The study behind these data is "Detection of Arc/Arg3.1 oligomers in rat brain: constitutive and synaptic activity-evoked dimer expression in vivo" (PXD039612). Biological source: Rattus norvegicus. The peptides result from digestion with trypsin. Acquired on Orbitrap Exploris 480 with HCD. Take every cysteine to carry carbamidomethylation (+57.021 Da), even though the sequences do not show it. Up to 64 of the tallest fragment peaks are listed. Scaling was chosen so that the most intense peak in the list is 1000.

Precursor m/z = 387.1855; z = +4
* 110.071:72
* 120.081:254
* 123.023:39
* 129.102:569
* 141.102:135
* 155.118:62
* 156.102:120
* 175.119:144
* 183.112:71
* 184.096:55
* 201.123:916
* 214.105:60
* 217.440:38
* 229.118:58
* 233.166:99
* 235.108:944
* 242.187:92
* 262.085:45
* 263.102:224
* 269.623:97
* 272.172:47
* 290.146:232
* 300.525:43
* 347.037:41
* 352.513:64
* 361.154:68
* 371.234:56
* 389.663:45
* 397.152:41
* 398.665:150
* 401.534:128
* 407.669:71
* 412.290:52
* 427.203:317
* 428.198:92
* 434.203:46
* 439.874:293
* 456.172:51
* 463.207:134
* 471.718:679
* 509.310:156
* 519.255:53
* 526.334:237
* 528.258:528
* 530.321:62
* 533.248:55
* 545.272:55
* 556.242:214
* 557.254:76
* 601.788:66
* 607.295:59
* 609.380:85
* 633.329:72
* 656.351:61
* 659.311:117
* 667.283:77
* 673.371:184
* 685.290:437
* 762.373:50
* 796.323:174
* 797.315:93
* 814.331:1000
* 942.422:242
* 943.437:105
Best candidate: DIDFLKEEEHDR
P(correct): 99%
Modifications: none; Molecular formula: C66H100N18O25; Calculated mass: 1544.7107 Da; Mass error: +1.4 ppm; Share of listed intensity explained: 72%; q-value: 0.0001; Source protein: Inosine-5'-monophosphate dehydrogenase 2 (Impdh2, E9PU28); Location: 162-173
Fragment matches: 814.33 is y6 | 235.11 is internal-DF-CO | 201.12 is a2 | 471.72 is y7++ | 528.26 is y8++ | 685.29 is y5 | 427.20 is y3 | 439.87 is y10+++ | 120.08 is Imm-F | 942.42 is y7 | 290.15 is y2 | 263.10 is internal-DF | 556.24 is y4 | 796.32 is y6-H2O | 398.67 is y6-H2O++ | 175.12 is y1 | 463.21 is y7-NH3++ | 401.53 is y9+++ | 659.31 is y10++ | 269.62 is y4-H2O++ | 797.32 is y6-NH3 | 242.19 is internal-LK | 667.28 is y5-H2O | 110.07 is Imm-H | 407.67 is y6++ | 601.79 is y9++ | 352.51 is y8+++ | 214.11 is y3++ | 229.12 is b2 | 519.26 is y8-H2O++